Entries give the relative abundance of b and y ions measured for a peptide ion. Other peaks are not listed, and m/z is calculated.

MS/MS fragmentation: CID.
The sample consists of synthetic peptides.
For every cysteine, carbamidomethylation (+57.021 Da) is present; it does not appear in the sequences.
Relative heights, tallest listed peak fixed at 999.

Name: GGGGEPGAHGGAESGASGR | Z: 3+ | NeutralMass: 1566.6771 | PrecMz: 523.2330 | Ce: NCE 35
      mass norm. int.        Ion
--------------------------------
   160.090          1       y3++
   172.072         40         b3
   175.119          6         y1
   224.119          4       y5++
   229.093        109         b4
   232.140         47         y2
   267.635         81       y6++
   319.172        166         y3
   332.156         30       y7++
   358.136        999         b5
   360.657         22       b9++
   367.675         13       y8++
   389.167         10      b10++
   390.210        186         y4
   396.186         14       y9++
   417.678         27      b11++
   424.696         27      y10++
   447.231        463         y5
   453.197        113      b12++
   455.188         45         b6
   493.226        135      y11++
   517.718         22      b13++
   528.745         16      y12++
   534.263        520         y6
   557.255        132      y13++
   561.234        517      b14++
   583.247         34         b8
   589.745        105      b15++
   625.263        153      b16++
   663.306        104         y7
   668.779         76      b17++
   670.303        438      y15++
   697.290          5      b18++
   698.814        323      y16++
   720.306         29         b9
   727.324        478      y17++
   734.343         37         y8
   777.327          6        b10
   791.364         34         y9
   834.349         20        b11
   848.386         55        y10
   905.386         57        b12
   985.445          2        y11
  1034.429         28        b13
  1113.503          1        y13
  1178.482          1        b15
  1210.556          1        y14

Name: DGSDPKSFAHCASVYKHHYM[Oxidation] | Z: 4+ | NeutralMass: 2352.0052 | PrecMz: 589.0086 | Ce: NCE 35
      mass norm. int.        Ion
--------------------------------
   166.053         11         y1
   173.056         33         b2
   244.448         24      y5+++
   260.088         78         b3
   302.121        165       y4++
   329.117        269         y2
   344.151         19       b7++
   348.158          8     b10+++
   366.168         46       y5++
   375.115        273         b4
   384.515         20      y9+++
   401.501         28     b11+++
   417.685         16       b8++
   425.180         28     b12+++
   447.700         72       y6++
   453.204         51       b9++
   454.191         48     b13+++
   466.175        233         y3
   472.167         48         b5
   483.545        304     y11+++
   487.214         85     b14+++
   497.234         99       y7++
   507.224        250     y12+++
   521.733        240      b10++
   540.750        257       y8++
   541.568        202     b15+++
   556.247        499     y13+++
   576.269        203       y9++
   584.267          1     b16+++
   585.257          1     y14+++
   600.262         61         b6
   601.748        101      b11++
   603.234        272         y4
   627.956        134     y15+++
   629.953         81     b17+++
   637.267        192      b12++
   656.284        707      y10++
   680.783        129      b13++
   687.294        123         b7
   698.649        143     y17+++
   724.814        378      y11++
   727.660        454     y18+++
   730.317        999      b14++
   731.329        286         y5
   746.667        141     y19+++
   760.332        128      y12++
   811.849        135      b15++
   833.866         56      y13++
   834.363        155         b8
   875.896         39      b16++
   877.382        498      y14++
   894.393        107         y6
   905.400        201         b9
   941.430         46      y15++
   944.426          7      b17++
   989.956         10      y16++
   993.461         17         y7
  1042.459         28        b10
  1047.470          4      y17++
  1080.493         27         y8
  1094.487          1      b19++
  1119.496          3      y19++
  1151.530         18         y9
  1202.490          1        b11
  1273.527          1        b12
  1311.561          1        y10
  1360.559          2        b13
  1459.627          6        b14

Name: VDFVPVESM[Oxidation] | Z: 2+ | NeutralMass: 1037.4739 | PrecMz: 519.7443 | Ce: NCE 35
      mass norm. int.        Ion
--------------------------------
   166.053        191         y1
   215.103         39         b2
   253.085         74         y2
   362.171         69         b3
   382.128         32         y3
   461.239        600         b4
   481.196         20         y4
   558.292         13         b5
   578.249        999         y5
   657.361         50         b6
   677.317         12         y6
   786.403        112         b7
   824.386          6         y7
   873.435        249         b8
   939.413          1         y8

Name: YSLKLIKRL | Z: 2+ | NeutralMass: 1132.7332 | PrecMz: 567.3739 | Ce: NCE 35
      mass norm. int.        Ion
--------------------------------
   251.103         55         b2
   265.195          2       y4++
   288.203        112         y2
   303.186         10       b5++
   321.737          8       y5++
   364.187         21         b3
   385.784        198       y6++
   416.298        186         y3
   423.776          2       b7++
   442.326        334       y7++
   485.842        319       y8++
   501.827        474       b8++
   529.382        513         y4
   605.366        165         b5
   642.466        999         y5
   718.450        104         b6
   770.561        277         y6
   846.545         37         b7
   883.645         86         y7
   970.677          9         y8
  1002.646         25         b8

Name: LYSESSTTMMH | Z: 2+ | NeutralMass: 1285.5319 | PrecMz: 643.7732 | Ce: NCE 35
      mass norm. int.        Ion
--------------------------------
   277.155        193         b2
   287.117         18         y2
   354.146          5       y6++
   364.187         64         b3
   397.662          1       y7++
   418.158         57         y3
   462.184          3       y8++
   493.229         51         b4
   505.700         41       y9++
   519.205         94         y4
   580.261         43         b5
   587.231         78      y10++
   620.253        111         y5
   667.293         17         b6
   707.285        184         y6
   768.341         20         b7
   794.317        323         y7
   869.389         18         b8
   923.360        134         y8
  1000.429         12         b9
  1010.392        999         y9
  1131.470         17        b10
  1173.455         30        y10

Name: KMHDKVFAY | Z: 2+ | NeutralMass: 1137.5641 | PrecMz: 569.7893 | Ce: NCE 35
      mass norm. int.        Ion
--------------------------------
   182.081        122         y1
   253.118         76         y2
   260.143         56         b2
   314.179          2       y5++
   320.665          6       b5++
   370.200         33       b6++
   397.202         78         b3
   400.187         40         y3
   440.222        184       y7++
   443.734         96       b7++
   479.252        999       b8++
   499.255         30         y4
   505.742        176       y8++
   512.229        146         b4
   627.350        115         y5
   640.324         77         b5
   739.392        126         b6
   742.377         95         y6
   879.436        189         y7
   886.460        114         b7
   957.497         72         b8
  1010.476         97         y8

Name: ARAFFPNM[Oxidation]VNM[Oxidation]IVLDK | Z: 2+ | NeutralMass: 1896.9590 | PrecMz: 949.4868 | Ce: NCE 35
      mass norm. int.        Ion
--------------------------------
   299.183         25         b3
   375.224        380         y3
   446.251        213         b4
   474.265        357       y8++
   474.292        357         y4
   476.229         63       b8++
   587.376        190         y5
   593.319        999         b5
   653.331        294      y11++
   656.302        460      b11++
   690.372        124         b6
   712.844        390      b12++
   734.412        142         y6
   762.379        625      b13++
   800.399        153      y13++
   804.415        220         b7
   818.921        406      b14++
   835.918        210      y14++
   848.455        227         y7
   876.434        764      b15++
   951.451         40         b8
  1050.519        381         b9
  1094.558         50         y9
  1164.562        190        b10
  1208.601         55        y10
  1305.654        426        y11
  1311.597        127        b11
  1424.681        409        b12
  1452.723         99        y12
  1523.750        552        b13
  1599.791         29        y13
  1636.834        339        b14
  1670.828        178        y14
  1751.861        255        b15

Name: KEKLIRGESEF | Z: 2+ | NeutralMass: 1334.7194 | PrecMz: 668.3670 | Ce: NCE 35
      mass norm. int.        Ion
--------------------------------
   258.145         95         b2
   295.129         14         y2
   362.667          3       y6++
   382.161         27         y3
   386.240         92         b3
   413.269          7       b7++
   419.209          7       y7++
   475.751         10       y8++
   477.790        143       b8++
   499.324         69         b4
   511.203         19         y4
   521.306        151       b9++
   539.798        241       y9++
   568.225        131         y5
   585.828        999      b10++
   604.320        383      y10++
   612.408        103         b5
   724.326        285         y6
   768.509        159         b6
   825.531         16         b7
   837.410        400         y7
   950.494        448         y8
   954.573        155         b8
  1041.605         22         b9
  1078.589        458         y9
  1170.648         38        b10
  1207.632        303        y10

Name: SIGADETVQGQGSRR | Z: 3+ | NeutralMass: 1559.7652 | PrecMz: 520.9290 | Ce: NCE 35
      mass norm. int.        Ion
--------------------------------
   175.119          8         y1
   201.123        999         b2
   238.140          4       y4++
   258.145        107         b3
   302.170          6       y5++
   329.182         93         b4
   330.680         31       y6++
   331.220          7         y2
   394.710         21       y7++
   418.252          8         y3
   444.209         74         b5
   444.244         74       y8++
   475.274         13         y4
   559.289        213      y10++
   573.251         10         b6
   603.332          7         y5
   616.803        837      y11++
   652.321        422      y12++
   674.299          6         b7
   737.374         18      y14++
   773.368          2         b8
   788.412          2         y7
   901.426          4         b9